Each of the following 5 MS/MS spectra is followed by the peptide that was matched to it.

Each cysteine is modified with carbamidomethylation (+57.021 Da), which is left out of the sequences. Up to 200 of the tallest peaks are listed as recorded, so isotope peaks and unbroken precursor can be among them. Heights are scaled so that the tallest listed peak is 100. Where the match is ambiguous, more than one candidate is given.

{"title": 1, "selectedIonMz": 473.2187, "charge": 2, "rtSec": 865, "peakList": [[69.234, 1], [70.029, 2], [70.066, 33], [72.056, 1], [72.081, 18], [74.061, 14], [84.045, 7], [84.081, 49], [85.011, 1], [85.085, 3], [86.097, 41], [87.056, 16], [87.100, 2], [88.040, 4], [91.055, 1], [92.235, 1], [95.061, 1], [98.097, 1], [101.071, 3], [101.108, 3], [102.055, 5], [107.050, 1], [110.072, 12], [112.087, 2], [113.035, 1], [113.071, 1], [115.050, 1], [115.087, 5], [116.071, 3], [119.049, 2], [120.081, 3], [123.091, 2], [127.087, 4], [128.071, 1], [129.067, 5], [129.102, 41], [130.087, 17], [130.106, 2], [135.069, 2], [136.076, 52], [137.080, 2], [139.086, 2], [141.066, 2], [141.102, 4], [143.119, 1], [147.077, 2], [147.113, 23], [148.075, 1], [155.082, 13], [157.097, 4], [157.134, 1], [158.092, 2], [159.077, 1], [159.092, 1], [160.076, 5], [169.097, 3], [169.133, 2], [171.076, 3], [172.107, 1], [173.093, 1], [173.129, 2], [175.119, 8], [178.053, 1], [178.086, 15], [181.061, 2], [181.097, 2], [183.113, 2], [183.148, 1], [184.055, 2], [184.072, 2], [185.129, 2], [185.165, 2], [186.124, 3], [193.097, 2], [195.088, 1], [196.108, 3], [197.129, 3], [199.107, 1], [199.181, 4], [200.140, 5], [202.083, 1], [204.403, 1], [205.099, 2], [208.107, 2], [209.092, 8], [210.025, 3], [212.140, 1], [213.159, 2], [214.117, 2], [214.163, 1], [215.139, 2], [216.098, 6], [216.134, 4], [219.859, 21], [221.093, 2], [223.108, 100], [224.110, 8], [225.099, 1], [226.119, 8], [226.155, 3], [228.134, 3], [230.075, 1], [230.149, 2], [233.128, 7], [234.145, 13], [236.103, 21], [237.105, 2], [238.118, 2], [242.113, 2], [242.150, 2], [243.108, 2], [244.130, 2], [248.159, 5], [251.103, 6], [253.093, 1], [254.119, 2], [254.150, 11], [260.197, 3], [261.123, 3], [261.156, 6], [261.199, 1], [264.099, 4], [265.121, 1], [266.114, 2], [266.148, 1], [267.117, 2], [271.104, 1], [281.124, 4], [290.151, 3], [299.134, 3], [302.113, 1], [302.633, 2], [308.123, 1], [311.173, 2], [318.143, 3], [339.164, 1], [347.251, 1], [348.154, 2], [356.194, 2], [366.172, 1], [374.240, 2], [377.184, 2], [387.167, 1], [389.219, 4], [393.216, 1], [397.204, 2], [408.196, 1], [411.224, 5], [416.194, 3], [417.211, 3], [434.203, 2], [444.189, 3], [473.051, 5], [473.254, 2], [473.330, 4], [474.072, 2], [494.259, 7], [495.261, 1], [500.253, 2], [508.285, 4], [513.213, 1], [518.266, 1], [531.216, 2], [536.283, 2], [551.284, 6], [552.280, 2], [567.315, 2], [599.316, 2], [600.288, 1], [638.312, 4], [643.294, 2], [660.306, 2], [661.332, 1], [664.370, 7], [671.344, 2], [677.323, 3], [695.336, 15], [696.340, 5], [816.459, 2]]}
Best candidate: SYGSGPYSK (firm, 99%)
Modifications: none; Molecular formula: C42H60N10O15; Species: Plasmodium falciparum
Annotated peaks:
m/z 70.066: imm(P)
m/z 84.081: imm(K-NH3)
m/z 85.085: imm(K-NH3) isotope
m/z 101.108: imm(K)
m/z 129.102: y1-H2O
m/z 130.087: y1-NH3
m/z 130.106: y1-H2O isotope
m/z 136.076: imm(Y)
m/z 137.080: imm(Y) isotope
m/z 147.113: y1
m/z 184.072: int. GSG-H2O
m/z 202.083: int. GSG
m/z 216.134: y2-H2O
m/z 223.108: a2
m/z 224.110: a2 isotope
m/z 234.145: y2
m/z 242.113: int. SGP
m/z 251.103: b2
m/z 299.134: int. GSGP
m/z 308.123: b3
m/z 318.143: int. GPY
m/z 339.164: y7-H2O(2+)
m/z 348.154: int. PYS
m/z 397.204: y3
m/z 494.259: y4
m/z 495.261: y4 isotope
m/z 531.216: b6-H2O
m/z 551.284: y5
m/z 638.312: y6
m/z 677.323: y7-H2O
m/z 695.336: y7
m/z 696.340: y7 isotope

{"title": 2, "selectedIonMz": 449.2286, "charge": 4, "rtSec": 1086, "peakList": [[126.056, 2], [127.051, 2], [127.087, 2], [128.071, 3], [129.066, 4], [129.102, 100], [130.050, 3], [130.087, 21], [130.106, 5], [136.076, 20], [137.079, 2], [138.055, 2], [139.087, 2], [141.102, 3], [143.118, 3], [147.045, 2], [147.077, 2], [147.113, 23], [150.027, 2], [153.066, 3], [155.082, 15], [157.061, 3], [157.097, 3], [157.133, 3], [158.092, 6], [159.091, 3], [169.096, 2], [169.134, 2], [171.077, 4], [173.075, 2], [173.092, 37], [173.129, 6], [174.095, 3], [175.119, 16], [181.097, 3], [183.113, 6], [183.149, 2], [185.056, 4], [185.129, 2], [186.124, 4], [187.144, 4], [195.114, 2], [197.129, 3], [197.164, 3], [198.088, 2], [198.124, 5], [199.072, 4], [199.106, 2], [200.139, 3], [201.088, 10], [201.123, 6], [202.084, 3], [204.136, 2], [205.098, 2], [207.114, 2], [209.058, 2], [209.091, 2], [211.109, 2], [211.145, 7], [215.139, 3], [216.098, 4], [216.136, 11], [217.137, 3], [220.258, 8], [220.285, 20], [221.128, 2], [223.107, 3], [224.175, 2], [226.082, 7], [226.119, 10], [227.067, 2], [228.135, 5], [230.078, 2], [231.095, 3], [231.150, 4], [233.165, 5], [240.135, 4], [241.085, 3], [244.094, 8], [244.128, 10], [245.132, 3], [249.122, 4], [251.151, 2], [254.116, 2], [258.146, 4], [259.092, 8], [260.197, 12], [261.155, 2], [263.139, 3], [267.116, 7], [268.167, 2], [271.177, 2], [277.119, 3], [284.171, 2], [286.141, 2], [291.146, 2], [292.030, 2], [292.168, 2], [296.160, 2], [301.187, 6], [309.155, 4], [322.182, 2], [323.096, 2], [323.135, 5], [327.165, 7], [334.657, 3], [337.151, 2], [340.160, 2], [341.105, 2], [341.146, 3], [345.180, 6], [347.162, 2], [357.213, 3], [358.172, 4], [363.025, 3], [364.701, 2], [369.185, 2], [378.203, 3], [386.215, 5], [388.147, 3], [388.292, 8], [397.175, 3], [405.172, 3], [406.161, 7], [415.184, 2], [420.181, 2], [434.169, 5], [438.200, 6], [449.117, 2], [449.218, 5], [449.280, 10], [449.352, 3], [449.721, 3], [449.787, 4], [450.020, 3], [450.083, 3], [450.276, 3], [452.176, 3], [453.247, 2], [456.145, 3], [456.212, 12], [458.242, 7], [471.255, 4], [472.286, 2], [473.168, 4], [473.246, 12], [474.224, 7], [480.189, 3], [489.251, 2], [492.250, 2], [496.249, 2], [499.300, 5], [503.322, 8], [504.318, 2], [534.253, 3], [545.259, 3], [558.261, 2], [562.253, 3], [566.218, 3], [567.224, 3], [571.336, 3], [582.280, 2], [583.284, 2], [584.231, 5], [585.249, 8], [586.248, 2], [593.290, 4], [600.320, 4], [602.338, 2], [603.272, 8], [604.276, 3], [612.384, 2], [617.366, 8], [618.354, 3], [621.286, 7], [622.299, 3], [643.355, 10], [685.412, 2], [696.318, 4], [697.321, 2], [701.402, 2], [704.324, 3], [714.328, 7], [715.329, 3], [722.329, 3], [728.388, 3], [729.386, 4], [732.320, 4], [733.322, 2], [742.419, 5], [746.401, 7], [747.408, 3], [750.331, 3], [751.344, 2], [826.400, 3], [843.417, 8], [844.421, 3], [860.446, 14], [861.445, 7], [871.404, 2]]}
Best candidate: AESKEEFINENDKIK (firm, 99%)
Modifications: none; Molecular formula: C77H124N20O29; Species: Plasmodium falciparum
Annotated peaks:
m/z 129.102: y1-H2O
m/z 130.087: y1-NH3
m/z 130.106: y1-H2O isotope
m/z 147.113: y1
m/z 173.092: a2
m/z 174.095: a2 isotope
m/z 201.088: b2
m/z 260.197: y2
m/z 327.165: int. ESK-H2O
m/z 345.180: int. ESK
m/z 357.213: int. DKI
m/z 358.172: int. NDK
m/z 364.701: y6-H2O(2+)
m/z 388.292: y3
m/z 406.161: int. EEF
m/z 471.255: int. NDKI
m/z 503.322: y4
m/z 534.253: int. KEEF
m/z 545.259: b5
m/z 617.366: y5
m/z 728.388: y6-H2O
m/z 729.386: y6-NH3
m/z 746.401: y6
m/z 747.408: y6 isotope
m/z 843.417: y7-NH3
m/z 844.421: y7-NH3 isotope
m/z 860.446: y7
m/z 861.445: y7 isotope

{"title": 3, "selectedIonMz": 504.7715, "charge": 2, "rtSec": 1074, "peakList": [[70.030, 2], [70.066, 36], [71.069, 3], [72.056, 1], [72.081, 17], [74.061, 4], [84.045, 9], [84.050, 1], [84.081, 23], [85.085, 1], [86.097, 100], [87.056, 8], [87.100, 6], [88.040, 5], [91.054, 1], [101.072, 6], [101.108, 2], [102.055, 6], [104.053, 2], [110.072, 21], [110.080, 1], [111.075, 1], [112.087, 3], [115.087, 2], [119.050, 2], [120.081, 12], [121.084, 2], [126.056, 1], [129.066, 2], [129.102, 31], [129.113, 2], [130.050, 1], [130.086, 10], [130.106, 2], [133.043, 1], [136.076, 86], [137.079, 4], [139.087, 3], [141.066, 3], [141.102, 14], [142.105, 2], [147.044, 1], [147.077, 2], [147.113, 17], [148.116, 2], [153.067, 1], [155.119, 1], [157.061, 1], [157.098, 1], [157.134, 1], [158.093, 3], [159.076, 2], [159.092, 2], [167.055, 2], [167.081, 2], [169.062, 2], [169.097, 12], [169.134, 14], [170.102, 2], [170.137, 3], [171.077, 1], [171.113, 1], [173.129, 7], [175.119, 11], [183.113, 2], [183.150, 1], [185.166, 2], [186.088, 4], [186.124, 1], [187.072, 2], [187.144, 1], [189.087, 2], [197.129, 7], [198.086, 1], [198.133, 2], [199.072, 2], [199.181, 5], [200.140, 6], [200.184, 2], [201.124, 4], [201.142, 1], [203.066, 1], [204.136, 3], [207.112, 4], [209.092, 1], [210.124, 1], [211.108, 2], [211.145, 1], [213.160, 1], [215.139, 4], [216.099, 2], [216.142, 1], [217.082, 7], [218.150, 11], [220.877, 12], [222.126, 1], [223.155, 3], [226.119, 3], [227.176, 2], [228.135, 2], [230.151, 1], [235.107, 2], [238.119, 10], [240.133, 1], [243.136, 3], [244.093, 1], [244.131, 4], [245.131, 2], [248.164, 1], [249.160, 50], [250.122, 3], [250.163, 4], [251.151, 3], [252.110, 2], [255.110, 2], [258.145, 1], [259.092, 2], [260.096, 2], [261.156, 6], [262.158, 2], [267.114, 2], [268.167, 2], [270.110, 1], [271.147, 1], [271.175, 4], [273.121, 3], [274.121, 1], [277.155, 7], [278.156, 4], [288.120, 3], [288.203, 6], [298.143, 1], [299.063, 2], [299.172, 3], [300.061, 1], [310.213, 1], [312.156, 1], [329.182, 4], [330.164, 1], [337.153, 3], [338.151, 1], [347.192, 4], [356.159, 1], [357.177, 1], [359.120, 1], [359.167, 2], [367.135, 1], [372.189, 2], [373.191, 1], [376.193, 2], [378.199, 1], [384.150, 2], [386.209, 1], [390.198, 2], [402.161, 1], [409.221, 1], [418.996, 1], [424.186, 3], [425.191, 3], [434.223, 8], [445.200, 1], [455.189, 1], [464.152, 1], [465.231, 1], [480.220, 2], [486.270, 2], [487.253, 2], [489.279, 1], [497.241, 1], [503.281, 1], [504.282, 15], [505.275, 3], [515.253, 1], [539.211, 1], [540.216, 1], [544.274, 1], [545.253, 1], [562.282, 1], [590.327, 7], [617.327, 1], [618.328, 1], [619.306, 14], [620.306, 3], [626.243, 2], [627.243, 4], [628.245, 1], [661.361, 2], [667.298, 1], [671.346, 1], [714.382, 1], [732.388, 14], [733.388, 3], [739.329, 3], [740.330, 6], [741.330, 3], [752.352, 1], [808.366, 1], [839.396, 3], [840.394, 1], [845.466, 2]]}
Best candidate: YIIGQSEAK (firm, 99%)
Modifications: none; Molecular formula: C45H73N11O15; Species: Plasmodium falciparum
Annotated peaks:
m/z 84.045: imm(E-H2O)
m/z 84.081: imm(K-NH3)
m/z 85.085: imm(K-NH3) isotope
m/z 86.097: imm(L/I)
m/z 87.100: imm(L/I) isotope
m/z 101.072: imm(Q)
m/z 101.108: imm(K)
m/z 102.055: imm(E)
m/z 129.102: y1-H2O
m/z 130.086: y1-NH3
m/z 136.076: imm(Y)
m/z 137.079: imm(Y) isotope
m/z 147.113: y1
m/z 148.116: y1 isotope
m/z 158.093: int. GQ-CO
m/z 171.113: int. IG
m/z 186.088: int. GQ
m/z 189.087: int. SE-CO
m/z 198.086: int. QS-H2O
m/z 199.072: int. SE-H2O
m/z 199.181: int. II-CO
m/z 200.140: y2-H2O
m/z 201.124: y2-NH3
m/z 201.142: y2-H2O isotope
m/z 216.099: int. QS
m/z 217.082: int. SE
m/z 218.150: y2
m/z 227.176: int. II
m/z 249.160: a2
m/z 250.163: a2 isotope
m/z 255.110: int. GQS-H2O
m/z 270.110: int. SEA-H2O
m/z 273.121: int. GQS
m/z 274.121: int. GQS isotope
m/z 277.155: b2
m/z 288.120: int. SEA
m/z 299.172: int. IGQ
m/z 329.182: y3-H2O
m/z 330.164: y3-NH3
m/z 347.192: y3
m/z 402.161: int. GQSE
m/z 434.223: y4
m/z 544.274: y5-H2O
m/z 545.253: y5-NH3
m/z 562.282: y5
m/z 619.306: y6
m/z 620.306: y6 isotope
m/z 714.382: y7-H2O
m/z 732.388: y7
m/z 733.388: y7 isotope
m/z 845.466: y8

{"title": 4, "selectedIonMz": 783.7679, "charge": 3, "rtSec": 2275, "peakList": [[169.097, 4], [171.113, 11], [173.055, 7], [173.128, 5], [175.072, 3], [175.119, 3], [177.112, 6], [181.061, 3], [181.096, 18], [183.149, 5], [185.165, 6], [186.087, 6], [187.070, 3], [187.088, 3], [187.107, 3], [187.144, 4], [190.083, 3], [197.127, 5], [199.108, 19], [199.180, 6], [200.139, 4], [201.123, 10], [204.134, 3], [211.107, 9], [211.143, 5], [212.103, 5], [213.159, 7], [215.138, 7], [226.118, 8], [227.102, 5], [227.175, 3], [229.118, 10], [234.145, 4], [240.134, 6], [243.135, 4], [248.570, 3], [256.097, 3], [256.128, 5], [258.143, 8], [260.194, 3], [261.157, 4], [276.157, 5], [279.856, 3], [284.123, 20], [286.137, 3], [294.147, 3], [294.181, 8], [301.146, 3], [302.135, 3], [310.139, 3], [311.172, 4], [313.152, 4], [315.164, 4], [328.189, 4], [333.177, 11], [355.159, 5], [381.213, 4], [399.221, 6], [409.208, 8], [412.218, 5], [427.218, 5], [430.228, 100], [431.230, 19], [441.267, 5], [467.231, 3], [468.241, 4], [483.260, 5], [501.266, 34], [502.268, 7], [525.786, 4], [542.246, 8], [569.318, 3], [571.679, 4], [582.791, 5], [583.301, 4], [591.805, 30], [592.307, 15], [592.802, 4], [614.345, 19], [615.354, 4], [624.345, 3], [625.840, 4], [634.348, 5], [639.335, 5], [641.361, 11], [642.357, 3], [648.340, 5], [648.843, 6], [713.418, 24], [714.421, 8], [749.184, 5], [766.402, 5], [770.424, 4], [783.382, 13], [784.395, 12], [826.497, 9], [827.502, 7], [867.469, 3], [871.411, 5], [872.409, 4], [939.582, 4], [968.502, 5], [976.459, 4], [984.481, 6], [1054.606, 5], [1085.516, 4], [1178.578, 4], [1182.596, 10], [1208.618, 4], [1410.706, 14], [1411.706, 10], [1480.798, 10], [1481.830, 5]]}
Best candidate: [Acetyl]-SVPTLSNKPETVDLLVLAPGEK (firm, 99%)
Modifications: acetylation on the N-terminus; Molecular formula: C105H177N25O35; Species: Plasmodium falciparum
Annotated peaks:
m/z 169.097: int. AP
m/z 171.113: int. PT-CO
m/z 181.096: int. PT-H2O
m/z 185.165: int. LV-CO
m/z 187.070: int. GE
m/z 187.144: int. TL-CO
m/z 197.127: int. VP
m/z 199.108: int. PT
m/z 199.180: int. LL-CO
m/z 201.123: a2
m/z 211.107: b2-H2O
m/z 213.159: int. LV
m/z 215.138: int. TL
m/z 226.118: int. APG
m/z 227.102: int. PE
m/z 227.175: int. LL
m/z 229.118: b2
m/z 258.143: y2-H2O
m/z 276.157: y2
m/z 284.123: int. PGE
m/z 315.164: y3-H2O
m/z 328.189: int. VDL
m/z 333.177: y3
m/z 355.159: int. APGE
m/z 399.221: a4
m/z 409.208: b4-H2O
m/z 412.218: y4-H2O
m/z 427.218: b4
m/z 430.228: y4
m/z 431.230: y4 isotope
m/z 441.267: int. VDLL
m/z 483.260: y5-H2O
m/z 501.266: y5
m/z 502.268: y5 isotope
m/z 542.246: int. PETVD
m/z 614.345: y6
m/z 615.354: y6 isotope
m/z 639.335: b12-H2O(2+)
m/z 641.361: int. PTLSNK
m/z 648.340: b12(2+)
m/z 648.843: b12(2+) isotope
m/z 713.418: y7
m/z 714.421: y7 isotope
m/z 826.497: y8
m/z 827.502: y8 isotope
m/z 939.582: y9
m/z 1054.606: y10
m/z 1410.706: b13
m/z 1411.706: b13 isotope
m/z 1480.798: y14

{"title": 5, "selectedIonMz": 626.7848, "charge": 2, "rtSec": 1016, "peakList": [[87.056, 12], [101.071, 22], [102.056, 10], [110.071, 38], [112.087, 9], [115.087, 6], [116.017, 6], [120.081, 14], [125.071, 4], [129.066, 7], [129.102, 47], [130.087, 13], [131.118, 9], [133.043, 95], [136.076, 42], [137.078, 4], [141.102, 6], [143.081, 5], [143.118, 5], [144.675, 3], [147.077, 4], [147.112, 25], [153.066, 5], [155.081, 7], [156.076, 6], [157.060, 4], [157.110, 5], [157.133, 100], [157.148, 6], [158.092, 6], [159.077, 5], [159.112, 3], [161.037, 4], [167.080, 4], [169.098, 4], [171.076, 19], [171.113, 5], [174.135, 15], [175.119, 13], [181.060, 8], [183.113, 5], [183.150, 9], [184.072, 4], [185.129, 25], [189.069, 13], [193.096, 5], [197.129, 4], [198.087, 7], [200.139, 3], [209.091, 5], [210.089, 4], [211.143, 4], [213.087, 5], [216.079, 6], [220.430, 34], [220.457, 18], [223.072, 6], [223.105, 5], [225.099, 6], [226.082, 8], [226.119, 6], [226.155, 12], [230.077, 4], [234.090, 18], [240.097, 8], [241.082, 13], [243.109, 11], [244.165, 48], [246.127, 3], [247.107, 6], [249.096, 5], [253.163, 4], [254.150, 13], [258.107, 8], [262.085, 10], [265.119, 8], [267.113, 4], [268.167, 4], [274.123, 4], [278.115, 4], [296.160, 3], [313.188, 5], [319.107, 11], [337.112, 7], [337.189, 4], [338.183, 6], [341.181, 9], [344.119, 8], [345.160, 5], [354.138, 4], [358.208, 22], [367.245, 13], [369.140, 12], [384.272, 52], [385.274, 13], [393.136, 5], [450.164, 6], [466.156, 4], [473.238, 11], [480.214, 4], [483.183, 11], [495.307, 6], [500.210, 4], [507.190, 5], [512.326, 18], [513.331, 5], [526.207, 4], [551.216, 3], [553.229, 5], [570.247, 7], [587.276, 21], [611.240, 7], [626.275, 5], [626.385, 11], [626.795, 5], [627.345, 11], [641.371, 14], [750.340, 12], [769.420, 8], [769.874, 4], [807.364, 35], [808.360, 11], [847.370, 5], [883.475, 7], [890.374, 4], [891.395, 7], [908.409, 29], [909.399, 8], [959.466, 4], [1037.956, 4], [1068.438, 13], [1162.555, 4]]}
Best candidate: ALCTGYNDNPK (firm, 99%)
Modifications: only the fixed ones; Molecular formula: C52H81N15O19S; Species: Plasmodium falciparum
Annotated peaks:
m/z 87.056: imm(N)
m/z 129.102: y1-H2O
m/z 130.087: y1-NH3
m/z 133.043: imm(C(cam))
m/z 136.076: imm(Y)
m/z 137.078: imm(Y) isotope
m/z 147.112: y1
m/z 157.133: a2
m/z 185.129: b2
m/z 226.155: y2-H2O
m/z 244.165: y2
m/z 319.107: int. CTG
m/z 341.181: y3-NH3
m/z 344.119: int. NDN
m/z 345.160: b3
m/z 358.208: y3
m/z 450.164: int. GYND
m/z 473.238: y4
m/z 526.207: y9-NH3(2+)
m/z 570.247: y5-NH3
m/z 587.276: y5
m/z 750.340: y6
m/z 807.364: y7
m/z 808.360: y7 isotope
m/z 908.409: y8
m/z 1068.438: y9

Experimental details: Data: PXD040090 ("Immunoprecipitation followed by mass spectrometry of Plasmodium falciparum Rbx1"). The sample analysed here came from Plasmodium falciparum 3D7. The sample: genotype: episomal PfRbx1-myc expression; treatment: Myc-Trap immunoprecipitation; extract: anti-Myc immunoprecipitate eluate. The digestion used trypsin. MS instrument: Q Exactive HF | fragmentation: HCD.